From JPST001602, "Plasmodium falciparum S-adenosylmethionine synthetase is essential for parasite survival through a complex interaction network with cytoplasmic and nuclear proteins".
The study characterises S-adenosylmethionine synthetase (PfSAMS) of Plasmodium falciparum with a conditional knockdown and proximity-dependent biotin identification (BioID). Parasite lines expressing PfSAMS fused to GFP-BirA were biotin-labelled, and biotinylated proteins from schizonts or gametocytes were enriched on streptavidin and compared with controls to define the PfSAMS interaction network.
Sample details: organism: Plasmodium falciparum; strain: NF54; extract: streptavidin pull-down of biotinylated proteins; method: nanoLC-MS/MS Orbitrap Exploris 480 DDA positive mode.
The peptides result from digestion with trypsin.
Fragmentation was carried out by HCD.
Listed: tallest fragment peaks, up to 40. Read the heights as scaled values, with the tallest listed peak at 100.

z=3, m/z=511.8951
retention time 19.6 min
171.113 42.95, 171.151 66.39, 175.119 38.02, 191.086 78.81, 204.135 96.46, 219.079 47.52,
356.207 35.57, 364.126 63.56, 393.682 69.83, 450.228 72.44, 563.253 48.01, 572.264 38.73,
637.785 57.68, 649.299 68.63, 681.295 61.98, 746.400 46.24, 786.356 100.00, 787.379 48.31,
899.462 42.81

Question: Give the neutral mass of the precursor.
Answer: Using (m/z − 1.00728) × 3, the mass is 1532.663 Da.

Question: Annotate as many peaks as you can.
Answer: 171.113 internal IG, 191.086 internal SM-CO, 204.135 y2, 219.079 internal SM, 393.682 y7^2+, 450.228 y8^2+, 563.253 y10-H2O^2+, 572.264 y10^2+, 637.785 y11^2+, 649.299 y6, 681.295 y12^2+, 786.356 y7

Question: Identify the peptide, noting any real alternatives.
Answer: ATSMEDIHDGC[Carbamidomethyl]IGK 99%

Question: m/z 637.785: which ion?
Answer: m/z: 637.785 | Ion: y11^2+ | Description: the last 11 residues (MEDIHDGCIGK), charge 2+